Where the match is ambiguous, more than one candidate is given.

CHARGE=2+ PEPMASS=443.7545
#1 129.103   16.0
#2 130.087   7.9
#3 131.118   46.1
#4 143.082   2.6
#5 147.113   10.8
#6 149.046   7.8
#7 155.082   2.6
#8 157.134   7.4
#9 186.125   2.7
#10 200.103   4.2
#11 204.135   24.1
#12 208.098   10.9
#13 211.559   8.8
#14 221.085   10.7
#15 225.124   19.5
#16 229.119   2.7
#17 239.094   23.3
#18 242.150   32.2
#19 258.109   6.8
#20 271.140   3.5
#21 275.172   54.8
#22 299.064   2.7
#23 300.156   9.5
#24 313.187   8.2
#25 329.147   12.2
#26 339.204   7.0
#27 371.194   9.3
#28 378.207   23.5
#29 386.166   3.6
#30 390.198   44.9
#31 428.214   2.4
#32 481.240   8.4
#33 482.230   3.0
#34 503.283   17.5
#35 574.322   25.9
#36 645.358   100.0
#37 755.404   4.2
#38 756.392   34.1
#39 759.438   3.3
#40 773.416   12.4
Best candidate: IQAAIDAGK
Conf.: high, 99%
Modifications: none | Chemical formula: C38H67N11O13 | Calculated monoisotopic mass: 885.4920 Da | Precursor error: +2.8 ppm | Intensity explained: 74% | Bond coverage: 8 of 8 | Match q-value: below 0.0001 | Protein: Large ribosomal subunit protein uL15 (rplO, Q57CS7) | Organism: Brucella abortus
Fragment assignments:
* 129.103 = y1-H2O
* 130.087 = y1-NH3
* 143.082 = internal-AA
* 147.113 = y1
* 186.125 = y2-H2O
* 200.103 = internal-QA
* 204.135 = y2
* 225.124 = b2-NH3
* 229.119 = internal-ID
* 242.150 = b2
* 271.140 = internal-QAA
* 275.172 = y3
* 300.156 = internal-AID
* 313.187 = b3
* 371.194 = internal-AAID
* 378.207 = y8-H2O^2
* 390.198 = y4
* 503.283 = y5
* 574.322 = y6
* 645.358 = y7
* 755.404 = y8-H2O
* 756.392 = y8-NH3
* 773.416 = y8

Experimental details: The sample comes from Brucella abortus. Cells were washed, sonicated in lysis buffer, then proteins were reduced, alkylated and trypsin-digested in solution. Nano-LC C18, 195 min gradient, Q Exactive HF, data-dependent top-15 HCD, label-free quantification with Proteome Discoverer/SEQUEST. Sample conditions: strain: 104-M; material: cells. Digestion was done with trypsin.